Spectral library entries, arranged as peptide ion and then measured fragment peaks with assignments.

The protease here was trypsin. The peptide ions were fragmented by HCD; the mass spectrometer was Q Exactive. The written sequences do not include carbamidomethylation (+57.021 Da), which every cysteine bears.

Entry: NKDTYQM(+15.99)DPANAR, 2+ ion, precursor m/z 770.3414
-----
[129.102, 0.287]
[175.118, 0.120] y1
[209.090, 0.122]
[226.118, 0.202] b2-NH3
[243.145, 0.173] b2
[358.170, 0.196] b3
[459.213, 0.086] b4
[528.211, 0.043]
[528.287, 1.000] y5
[563.774, 0.077]
[622.278, 0.041] b5
[642.309, 0.040]
[643.309, 0.096] y6
[647.329, 0.085]
[648.325, 0.116]
[681.315, 0.040]
[697.302, 0.081]
[713.310, 0.081] y12 2+
[718.304, 0.091]
[718.818, 0.053]
[726.341, 0.080]
[729.832, 0.139]
[730.322, 0.040]
[738.344, 0.574] parent-CH4SO 2+
[752.817, 0.041]
[761.326, 0.118] parent-H2O 2+
[761.834, 0.403] parent-NH3 2+
[790.340, 0.125] y7
[840.311, 0.040]
[854.397, 0.046]
[918.404, 0.207] y8
[948.377, 0.093]
[1012.397, 0.251] b8
[1017.443, 0.081]
[1081.446, 0.116]
[1118.490, 0.097]
[1182.509, 0.153] y10
[1183.491, 0.101]
[1233.534, 0.148] y11-CH4SO
[1297.544, 0.365] y11
-----
Est. probability: 0.99